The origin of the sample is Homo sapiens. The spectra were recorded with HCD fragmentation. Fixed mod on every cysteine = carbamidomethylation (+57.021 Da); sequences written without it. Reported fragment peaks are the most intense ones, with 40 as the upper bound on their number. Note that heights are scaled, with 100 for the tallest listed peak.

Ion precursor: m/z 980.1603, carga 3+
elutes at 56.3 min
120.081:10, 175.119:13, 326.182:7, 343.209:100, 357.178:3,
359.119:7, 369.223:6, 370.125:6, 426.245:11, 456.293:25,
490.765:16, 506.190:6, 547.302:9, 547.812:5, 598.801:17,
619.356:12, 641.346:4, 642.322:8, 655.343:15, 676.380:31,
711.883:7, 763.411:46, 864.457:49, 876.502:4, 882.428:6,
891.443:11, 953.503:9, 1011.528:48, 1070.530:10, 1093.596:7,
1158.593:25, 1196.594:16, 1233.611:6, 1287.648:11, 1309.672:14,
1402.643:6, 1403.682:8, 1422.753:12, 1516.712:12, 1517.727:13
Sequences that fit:
1. TDPTARPTINELLNDEFFTSGYIPAR 0.99
Formula: C131H200N34O43 | Theoretical neutral mass: 2937.4509 Da | Protein: Serine/threonine-protein kinase PLK1 (PLK1, P53350) | Residues: 288-313 | Observed mass: 2937.459 Da
Identified fragments:
120.081 immonium F
175.119 y(1)
326.182 y(3)-NH3
343.209 y(3)
357.178 internal INE
359.119 internal NDE
426.245 internal PTAR
456.293 y(4)
506.190 internal NDEF
598.801 b(11)(2+)
619.356 y(5)
642.322 b(6)
655.343 b(12)(2+)
676.380 y(6)
711.883 b(13)(2+)
763.411 y(7)
864.457 y(8)
882.428 b(16)-NH3(2+)
953.503 b(9)
1011.528 y(9)
1158.593 y(10)
1196.594 b(11)
1287.648 y(11)
1309.672 b(12)
1422.753 b(13)
1516.712 y(13)
1517.727 y(13) isotope